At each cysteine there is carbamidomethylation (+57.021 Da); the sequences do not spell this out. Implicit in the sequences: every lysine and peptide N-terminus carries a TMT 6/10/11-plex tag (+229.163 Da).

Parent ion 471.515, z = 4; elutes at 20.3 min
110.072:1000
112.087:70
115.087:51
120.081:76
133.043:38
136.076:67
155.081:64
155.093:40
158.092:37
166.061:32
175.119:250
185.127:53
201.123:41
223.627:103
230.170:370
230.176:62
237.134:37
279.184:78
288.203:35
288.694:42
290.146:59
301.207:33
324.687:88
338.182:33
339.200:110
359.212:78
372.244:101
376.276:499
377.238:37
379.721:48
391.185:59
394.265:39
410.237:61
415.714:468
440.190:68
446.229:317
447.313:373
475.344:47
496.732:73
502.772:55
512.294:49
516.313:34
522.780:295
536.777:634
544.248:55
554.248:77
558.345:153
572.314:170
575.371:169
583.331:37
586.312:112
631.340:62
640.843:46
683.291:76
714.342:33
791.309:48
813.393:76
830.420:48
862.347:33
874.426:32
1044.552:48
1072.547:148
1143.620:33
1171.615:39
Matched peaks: {"y1 +K": 376.28, "y2 +A": 447.31, "y3 +Q": 575.37, "b1 +E": 359.21, "b5": 830.42, "b5²⁺": 415.71, "b7 +LE": 1072.55, "b7²⁺": 536.78, "b8 +V": 1171.62, "b8²⁺": 586.31, "y3-NH3": 558.35, "y9-NH3²⁺": 640.84, "b5-NH3": 813.39, "a7": 1044.55, "a8": 1143.62, "VH internal": 237.13, "Imm-H": 110.07, "Imm-R-NH3": 112.09, "tag ion": 230.17}
Shortlist:
1) EAREDLEVHQAK (confident)
Formula: C75[13C]8H137N21[15N]2O26; Share of listed intensity explained: 57%; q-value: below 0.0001; Protein: Mitochondrial potassium channel (CCDC51, Q96ER9); Position in protein: 118-129; Neutral mass: 1882.031 Da; Stretches of unproven order: A2-D5, L6-E7

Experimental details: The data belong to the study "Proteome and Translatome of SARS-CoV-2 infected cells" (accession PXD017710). The sample analysed here came from Homo sapiens. The sample: run type: fraction series; material: cells; fraction: 2. The protein sample was treated with trypsin for digestion. The mass spectrometer used was Q Exactive HF, with HCD as the fragmentation method.